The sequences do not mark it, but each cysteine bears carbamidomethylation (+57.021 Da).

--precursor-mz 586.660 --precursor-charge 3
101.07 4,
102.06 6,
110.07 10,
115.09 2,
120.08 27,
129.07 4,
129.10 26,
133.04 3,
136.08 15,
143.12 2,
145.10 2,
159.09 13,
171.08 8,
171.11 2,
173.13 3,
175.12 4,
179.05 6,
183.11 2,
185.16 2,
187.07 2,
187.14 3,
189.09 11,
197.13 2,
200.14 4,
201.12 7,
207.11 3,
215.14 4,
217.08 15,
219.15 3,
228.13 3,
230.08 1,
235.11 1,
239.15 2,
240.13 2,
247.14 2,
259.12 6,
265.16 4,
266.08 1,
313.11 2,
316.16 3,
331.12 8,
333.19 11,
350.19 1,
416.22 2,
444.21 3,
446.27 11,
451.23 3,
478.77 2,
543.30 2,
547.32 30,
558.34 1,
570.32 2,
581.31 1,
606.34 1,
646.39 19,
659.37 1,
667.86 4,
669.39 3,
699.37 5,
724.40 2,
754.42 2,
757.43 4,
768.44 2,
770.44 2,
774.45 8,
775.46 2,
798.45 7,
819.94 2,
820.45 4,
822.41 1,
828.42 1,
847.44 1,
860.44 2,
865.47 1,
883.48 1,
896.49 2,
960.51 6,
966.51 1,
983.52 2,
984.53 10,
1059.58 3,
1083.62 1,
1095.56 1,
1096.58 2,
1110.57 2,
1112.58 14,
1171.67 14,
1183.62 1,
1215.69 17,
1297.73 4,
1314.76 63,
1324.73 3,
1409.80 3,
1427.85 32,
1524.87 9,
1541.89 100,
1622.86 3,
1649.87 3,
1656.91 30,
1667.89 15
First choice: TDNLVRVWQVTIGTR (high)
Matched intensity: 67%
Bonds covered: 13 of 14
Order not fixed by the main ion series: G13-T14
Identified fragments:
1541.89,y13
1314.76,y11
1427.85,y12
1656.91,y14
547.32,y5
646.39,y6
1215.69,y10
217.08,b2
1112.58,b9
159.09,W immonium
446.27,y4
333.19,y3
189.09,a2
984.53,b8
1524.87,y13-NH3
331.12,b3
774.45,y7
798.45,b7
201.12,internal VT
960.51,y8
699.37,b6
200.14,internal NL-CO
175.12,y1
1297.73,y11-NH3
215.14,internal TI
820.45,y14-NH3(2+)
173.13,internal VT-CO
444.21,b4
228.13,internal NL
1059.58,y9
316.16,y3-NH3
187.14,internal TI-CO
143.12,internal IG-CO
416.22,a4
570.32,internal RVWQ
183.11,internal VT-H2O
171.11,internal IG
197.13,internal TI-H2O
313.11,b3-H2O
350.19,b6(2+)
966.51,b8-H2O
230.08,internal DN
1095.56,b9-NH3

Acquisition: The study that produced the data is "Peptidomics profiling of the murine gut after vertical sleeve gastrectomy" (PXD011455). Sampled organism(s): Mus musculus. Protease digestion: not performed. Which instrument? Q Exactive.